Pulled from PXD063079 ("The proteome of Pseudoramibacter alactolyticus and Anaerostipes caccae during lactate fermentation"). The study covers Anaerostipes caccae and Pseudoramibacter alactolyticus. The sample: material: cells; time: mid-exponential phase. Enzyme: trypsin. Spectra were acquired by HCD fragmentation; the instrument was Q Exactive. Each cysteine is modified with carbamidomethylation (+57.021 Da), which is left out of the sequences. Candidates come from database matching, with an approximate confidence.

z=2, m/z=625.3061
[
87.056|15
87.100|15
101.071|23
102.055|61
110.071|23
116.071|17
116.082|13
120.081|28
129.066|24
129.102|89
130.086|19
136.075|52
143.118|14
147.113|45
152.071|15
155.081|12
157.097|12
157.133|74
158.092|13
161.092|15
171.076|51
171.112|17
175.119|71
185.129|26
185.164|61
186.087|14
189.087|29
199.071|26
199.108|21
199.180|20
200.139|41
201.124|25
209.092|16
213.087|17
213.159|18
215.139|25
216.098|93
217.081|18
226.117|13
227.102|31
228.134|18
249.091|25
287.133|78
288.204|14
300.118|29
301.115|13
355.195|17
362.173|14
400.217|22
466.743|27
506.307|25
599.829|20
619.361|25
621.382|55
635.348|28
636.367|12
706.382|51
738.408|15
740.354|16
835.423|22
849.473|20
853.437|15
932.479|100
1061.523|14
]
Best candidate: TSEPEAEAFLR
Assignment confidence: 99%
Mods: none | Formula: C54H84N14O20 | Monoisotopic mass: 1248.5986 Da | Error: -0.8 ppm | Explained intensity: 31% | Bonds covered: 8 of 10 | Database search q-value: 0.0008 | Measured neutral mass: 1248.598 Da
Peak labels: y8 932.479 | y1 175.119 | immonium E 102.055 | y6 706.382 | b2-H2O 171.076 | b2 189.087 | b3-H2O 300.118 | immonium F 120.081 | y5 635.348 | y8++ 466.743 | y4 506.307 | y7 835.423 | a2 161.092 | y9 1061.523 | y2 288.204 | y1-NH3 158.092